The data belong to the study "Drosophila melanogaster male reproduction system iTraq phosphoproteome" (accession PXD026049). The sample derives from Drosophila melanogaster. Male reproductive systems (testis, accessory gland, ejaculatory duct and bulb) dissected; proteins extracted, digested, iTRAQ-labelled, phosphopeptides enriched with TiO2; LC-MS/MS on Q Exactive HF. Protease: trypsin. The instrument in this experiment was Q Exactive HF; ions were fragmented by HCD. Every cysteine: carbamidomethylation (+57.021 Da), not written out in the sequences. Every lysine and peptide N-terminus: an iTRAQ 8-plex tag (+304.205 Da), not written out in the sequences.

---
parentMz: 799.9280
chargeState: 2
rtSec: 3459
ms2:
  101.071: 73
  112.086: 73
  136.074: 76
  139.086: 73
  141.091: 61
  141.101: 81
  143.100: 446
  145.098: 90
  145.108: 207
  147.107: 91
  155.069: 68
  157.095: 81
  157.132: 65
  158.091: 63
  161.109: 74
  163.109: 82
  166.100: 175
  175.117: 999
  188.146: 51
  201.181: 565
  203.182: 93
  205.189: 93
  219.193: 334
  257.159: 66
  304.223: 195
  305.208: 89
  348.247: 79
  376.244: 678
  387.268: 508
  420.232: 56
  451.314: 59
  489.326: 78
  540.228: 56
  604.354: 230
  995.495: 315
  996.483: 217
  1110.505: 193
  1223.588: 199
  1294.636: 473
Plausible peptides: {"ALDTMNFDLVR": "confident, 99%"}
Formula: C63[13C]7H115N18[15N]O21S
Precursor mass error: -1.6 ppm
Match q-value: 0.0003
Source protein: Polyadenylate-binding protein (pAbp, P21187)
Taxon: Drosophila melanogaster
Neutral mass: 1597.841 Da
Order taken from the database: T4-D8, L9-V10
Fragment annotation:
- immonium R-NH3, 112.086
- y1-NH3, 158.091
- y1, 175.117
- y2-NH3, 257.159
- tag ion, 305.208
- a1, 348.247
- b1, 376.244
- y3, 387.268
- b2, 489.326
- b3, 604.354
- y8, 995.495
- y9, 1110.505
- y10, 1223.588